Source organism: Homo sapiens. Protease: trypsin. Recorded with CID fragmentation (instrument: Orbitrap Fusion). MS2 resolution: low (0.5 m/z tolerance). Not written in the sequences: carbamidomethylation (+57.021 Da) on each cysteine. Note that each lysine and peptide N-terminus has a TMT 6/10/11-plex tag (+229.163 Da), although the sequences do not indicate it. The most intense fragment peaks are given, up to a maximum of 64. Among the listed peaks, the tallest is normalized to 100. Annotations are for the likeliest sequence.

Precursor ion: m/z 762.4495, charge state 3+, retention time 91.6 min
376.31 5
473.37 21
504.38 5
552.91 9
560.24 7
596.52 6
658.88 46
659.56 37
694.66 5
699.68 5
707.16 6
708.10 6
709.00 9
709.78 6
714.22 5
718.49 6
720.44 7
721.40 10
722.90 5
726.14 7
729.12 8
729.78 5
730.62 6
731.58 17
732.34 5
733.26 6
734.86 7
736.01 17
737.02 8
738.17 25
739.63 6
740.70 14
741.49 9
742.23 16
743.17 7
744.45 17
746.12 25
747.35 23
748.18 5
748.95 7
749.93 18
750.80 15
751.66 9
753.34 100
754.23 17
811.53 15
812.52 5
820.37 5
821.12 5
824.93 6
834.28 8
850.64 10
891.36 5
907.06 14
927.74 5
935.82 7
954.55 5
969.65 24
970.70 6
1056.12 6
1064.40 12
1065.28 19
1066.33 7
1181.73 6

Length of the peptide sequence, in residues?
The peptide is 15 residues long.

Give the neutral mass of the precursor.
Evaluating 3 × (m/z − 1.00728) gives 2284.327 Da.

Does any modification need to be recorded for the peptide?
No.

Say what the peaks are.
473.37 is y2 +PK, 811.53 is y5 +PQL, 969.65 is y7 +AS, 1181.73 is y9 +PD, 552.91 is b6++, 658.88 is b8++ +PD, 694.66 is b9++ +A, 738.17 is b10++ +S, 850.64 is b12++ +PQ, 907.06 is b13++ +L, 729.12 is b10-H2O++, 812.52 is y5 isotope, 970.70 is y7 isotope

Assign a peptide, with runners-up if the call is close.
SSIETKPDASPQLPK - 99%

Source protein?
Protein Aster-B (GRAMD1B, Q3KR37), residues 265 to 279.

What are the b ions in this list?
b6, b8, b9, b10, b12 and b13.